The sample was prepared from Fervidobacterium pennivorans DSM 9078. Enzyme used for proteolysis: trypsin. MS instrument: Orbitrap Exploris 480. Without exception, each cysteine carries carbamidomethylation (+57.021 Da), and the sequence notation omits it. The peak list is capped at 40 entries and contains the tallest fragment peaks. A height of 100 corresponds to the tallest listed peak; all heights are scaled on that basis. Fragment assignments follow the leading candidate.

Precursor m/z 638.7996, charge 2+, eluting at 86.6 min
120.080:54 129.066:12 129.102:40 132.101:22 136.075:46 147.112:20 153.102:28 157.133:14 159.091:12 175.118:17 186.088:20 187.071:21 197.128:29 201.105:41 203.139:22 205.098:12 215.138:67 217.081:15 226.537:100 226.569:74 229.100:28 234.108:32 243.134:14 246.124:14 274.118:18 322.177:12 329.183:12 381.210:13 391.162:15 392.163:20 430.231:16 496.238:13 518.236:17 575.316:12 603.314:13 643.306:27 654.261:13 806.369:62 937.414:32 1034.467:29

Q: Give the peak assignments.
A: a2 (215.138); y6 (806.369); Imm-F (120.080); Imm-Y (136.075); y1-18 (129.102); y7 (937.414); y8 (1034.467); y5 (643.306); internal PMY (392.163); y1 (147.112); b2 (243.134); y4 (496.238); y3 (381.210); internal PMYFD (654.261); b3-18 (322.177)

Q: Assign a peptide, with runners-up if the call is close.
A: ELPMYFDFSK, 99%

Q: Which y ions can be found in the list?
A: y1, y3, y4, y5, y6, y7 and y8.

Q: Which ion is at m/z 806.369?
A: m/z 806.369 is y6: the last 6 residues (YFDFSK), charge 1+.